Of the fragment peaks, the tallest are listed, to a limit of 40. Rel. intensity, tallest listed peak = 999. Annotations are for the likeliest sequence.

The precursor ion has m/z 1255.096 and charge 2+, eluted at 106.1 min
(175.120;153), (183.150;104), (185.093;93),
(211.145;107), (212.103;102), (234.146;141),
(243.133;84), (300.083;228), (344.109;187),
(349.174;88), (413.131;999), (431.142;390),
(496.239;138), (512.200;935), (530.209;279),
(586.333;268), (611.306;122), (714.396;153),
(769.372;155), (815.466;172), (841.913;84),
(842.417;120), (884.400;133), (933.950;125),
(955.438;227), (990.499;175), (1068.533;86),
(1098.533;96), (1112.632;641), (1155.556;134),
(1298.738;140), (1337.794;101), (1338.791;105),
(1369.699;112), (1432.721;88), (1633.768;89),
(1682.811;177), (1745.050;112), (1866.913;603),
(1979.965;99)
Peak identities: y2 +SK (234.15), y3 +D (349.17), y4 +F (496.24), y7 +SSV (769.37), y8 +D (884.40), y9 +A (955.44), y10 +L (1068.53), y11 +S (1155.56), y13 +IT (1369.70), y16 +PSE (1682.81), y16(2+) (841.91), y18 +PS (1866.91), y18(2+) (933.95), y19 +L (1979.97), y19(2+) (990.50), b3 +(ac)-ADD (344.11), b4 +S (431.14), b5 +V (530.21), b4-18 (413.13), b5-18 (512.20), LP-28 internal (183.15), PS internal (185.09), LP internal (211.15), EI internal (243.13), PSPSEI internal (611.31), y16(2+) M+1 (842.42)
Peptide: (ac)-ADDSVLPSPSEITSLADSSVFDSK
Confidence in the match: almost certain, 99%
Modifications: acetylation on the N-terminus
Chemical formula: C107H169N25O44
Explained intensity: 71%
Bonds covered: 14 of 23
Protein match: Protein ECT2 (Ect2, Q07139)
Position in protein: 2-25

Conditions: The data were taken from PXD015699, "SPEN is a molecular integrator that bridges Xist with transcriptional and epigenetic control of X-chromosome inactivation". The sample derives from Mus musculus. Sample conditions: material: nuclear extract; extract: GFP-trap immunoprecipitate. For digestion, trypsin was used. Instrument: Q Exactive HF-X (fragmentation by HCD).